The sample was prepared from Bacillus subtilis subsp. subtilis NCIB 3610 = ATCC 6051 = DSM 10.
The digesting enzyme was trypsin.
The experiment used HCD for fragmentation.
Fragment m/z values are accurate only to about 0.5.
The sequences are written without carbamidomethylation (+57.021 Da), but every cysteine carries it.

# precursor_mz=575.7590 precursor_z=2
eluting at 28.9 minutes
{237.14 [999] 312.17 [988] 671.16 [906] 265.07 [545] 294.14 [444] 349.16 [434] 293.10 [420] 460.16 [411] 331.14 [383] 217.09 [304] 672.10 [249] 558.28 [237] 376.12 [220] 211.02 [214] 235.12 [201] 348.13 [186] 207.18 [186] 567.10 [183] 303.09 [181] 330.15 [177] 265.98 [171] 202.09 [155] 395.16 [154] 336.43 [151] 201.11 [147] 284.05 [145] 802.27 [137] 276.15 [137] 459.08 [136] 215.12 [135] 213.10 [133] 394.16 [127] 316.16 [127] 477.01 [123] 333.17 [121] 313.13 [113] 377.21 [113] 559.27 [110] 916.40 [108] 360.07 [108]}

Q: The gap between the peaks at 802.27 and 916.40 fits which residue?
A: A residue mass of 114.04, that of asparagine (N), matches the observed gap of 114.13.

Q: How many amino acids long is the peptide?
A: 9 residues in total.

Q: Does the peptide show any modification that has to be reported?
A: The answer is no.

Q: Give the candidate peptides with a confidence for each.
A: FSNMPFDHR - 0.95

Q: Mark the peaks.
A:
y2	312.17
y5	671.16
y5++	336.43
y6	802.27
y7	916.40
b2	235.12
b3	349.16
y2-H2O	294.14
b2-H2O	217.09
b3-H2O	331.14
a2	207.18
y5 M+1	672.10

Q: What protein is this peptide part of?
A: Putative major teichoic acid biosynthesis protein C (tagC, P27622), residues 130 to 138.

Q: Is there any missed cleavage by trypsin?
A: No.

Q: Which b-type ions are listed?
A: b2 and b3.

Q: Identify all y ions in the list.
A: y2, y5, y6 and y7.